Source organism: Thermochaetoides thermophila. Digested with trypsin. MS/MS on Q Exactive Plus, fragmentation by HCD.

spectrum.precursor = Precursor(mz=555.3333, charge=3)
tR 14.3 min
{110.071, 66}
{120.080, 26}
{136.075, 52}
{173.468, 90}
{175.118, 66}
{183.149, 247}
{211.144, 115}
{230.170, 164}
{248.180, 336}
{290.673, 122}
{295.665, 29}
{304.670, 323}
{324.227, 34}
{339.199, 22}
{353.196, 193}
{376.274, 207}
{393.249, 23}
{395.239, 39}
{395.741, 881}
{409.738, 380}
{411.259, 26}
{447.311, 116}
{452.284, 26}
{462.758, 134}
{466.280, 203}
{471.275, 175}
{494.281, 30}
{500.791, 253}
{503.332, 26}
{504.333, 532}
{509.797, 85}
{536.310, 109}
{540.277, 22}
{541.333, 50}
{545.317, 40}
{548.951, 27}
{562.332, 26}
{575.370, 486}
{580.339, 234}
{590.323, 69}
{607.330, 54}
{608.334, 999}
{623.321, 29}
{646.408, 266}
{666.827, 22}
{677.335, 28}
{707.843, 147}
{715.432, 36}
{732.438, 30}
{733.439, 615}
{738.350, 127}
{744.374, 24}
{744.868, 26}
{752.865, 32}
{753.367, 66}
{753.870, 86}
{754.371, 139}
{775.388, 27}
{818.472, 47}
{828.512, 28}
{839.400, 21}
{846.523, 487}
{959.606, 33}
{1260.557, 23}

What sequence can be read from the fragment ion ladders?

The precursor appears at m/z 555.3333 with charge 3+; its neutral mass is 1662.978 Da.

y series, reading in from the C-terminus, initial value water plus a proton (19.018):
y1 376.274: +357.256 = K(+229.16)
y2 447.311: +71.037 = A
y3 504.333: +57.022 = G
y4 575.370: +71.037 = A
y5 646.408: +71.038 = A
y6 733.439: +87.031 = S
y7 846.523: +113.084 = L/I
y8 959.606: +113.083 = L/I
MH+ - last y ion: 704.38 = a gap, left open

b ions, from the N-terminus, starting at a proton (1.007):
b? 471.275: +470.268 = a gap, left open
b? 608.334: +137.059 = H
b? 818.472: +210.138 = a gap that could be L/I + P

Between the cleavages of b 608.334 and y 959.606, by the precursor mass: 97.05 = P

Reading, N- to C-terminus: (470.268 Da)HPLLSAAGAK[TMT6plex] (unresolved stretches are given as masses). Each L may be isoleucine.

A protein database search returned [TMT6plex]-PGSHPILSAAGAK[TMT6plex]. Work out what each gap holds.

- [TMT6plex]-PGS: calculated 470.269, observed 470.268
Total: 1662.982 Da calculated, 1662.978 Da from the precursor.

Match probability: 99%
Ion assignments: 376.274 (y1 +K[TMT6plex]), 447.311 (y2 +A), 504.333 (y3 +G), 575.370 (y4 +A), 646.408 (y5 +A), 733.439 (y6 +S), 846.523 (y7 +L), 959.606 (y8 +I), 471.275 (b3 +[TMT6plex]-PGS), 608.334 (b4 +H), 304.670 (b4²⁺), 353.196 (b5²⁺ +P), 818.472 (b6 +I), 409.738 (b6²⁺), 466.280 (b7²⁺ +L), 509.797 (b8²⁺ +S), 545.317 (b9²⁺ +A), 715.432 (y6-H2O), 828.512 (y7-H2O), 590.323 (b4-H2O), 295.665 (b4-H2O²⁺), 500.791 (b8-H2O²⁺), 536.310 (b9-H2O²⁺), 580.339 (a4), 183.149 (internal PI-CO), 211.144 (internal PI), 324.227 (internal PIL), 411.259 (internal PILS), 110.071 (imm H), 230.170 (intact tag)